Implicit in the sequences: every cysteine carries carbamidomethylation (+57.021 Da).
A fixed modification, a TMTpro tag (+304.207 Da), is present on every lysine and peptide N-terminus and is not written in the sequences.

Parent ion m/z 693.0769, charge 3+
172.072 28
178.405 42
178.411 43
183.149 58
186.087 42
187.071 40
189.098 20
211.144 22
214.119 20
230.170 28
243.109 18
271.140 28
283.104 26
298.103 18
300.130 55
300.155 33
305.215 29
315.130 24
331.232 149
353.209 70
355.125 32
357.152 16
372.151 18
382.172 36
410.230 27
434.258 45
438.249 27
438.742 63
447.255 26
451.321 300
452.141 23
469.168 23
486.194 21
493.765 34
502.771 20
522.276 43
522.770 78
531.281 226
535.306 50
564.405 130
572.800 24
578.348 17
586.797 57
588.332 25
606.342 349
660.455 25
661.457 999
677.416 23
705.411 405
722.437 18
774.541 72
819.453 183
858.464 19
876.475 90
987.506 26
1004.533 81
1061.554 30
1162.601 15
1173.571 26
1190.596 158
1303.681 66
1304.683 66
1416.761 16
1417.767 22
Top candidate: ETAVNGQGELIPLK
Estimated confidence: 0.99
Error: +0.6 ppm
Intensity explained: 78%
Bonds covered: 13 of 13
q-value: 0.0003
Source protein: Bridge-like lipid transfer protein family member 3A (BLTP3A, Q6BDS2)
Protein's organism: Homo sapiens
Precursor neutral mass: 2076.209 Da
Order taken from the database: none
Labelled peaks:
172.072,NG internal
183.149,IP-CO internal
186.087,GQ internal
187.071,GE internal
211.144,IP internal
214.119,VN internal
243.109,GQG internal
271.140,VNG internal
300.130,NGQ internal
300.155,GEL internal
305.215,whole tag
315.130,QGE internal
331.232,y(3)(2+)
357.152,NGQG internal
372.151,GQGE internal
434.258,b(1)
451.321,y(1)
535.306,b(2)
564.405,y(2)
578.348,a(3)
588.332,b(3)-H2O
606.342,b(3)
661.457,y(3)
677.416,a(4)
705.411,b(4)
774.541,y(4)
819.453,b(5)
858.464,b(6)-H2O
876.475,b(6)
987.506,b(7)-NH3
1004.533,b(7)
1061.554,b(8)
1162.601,a(9)
1173.571,b(9)-NH3
1190.596,b(9)
1303.681,b(10)
1304.683,b(10)+i
1416.761,b(11)
1417.767,b(11)+i

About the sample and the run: Source species: Homo sapiens. Cleaved with trypsin. Note that the data were acquired on Orbitrap Fusion Lumos with HCD fragmentation.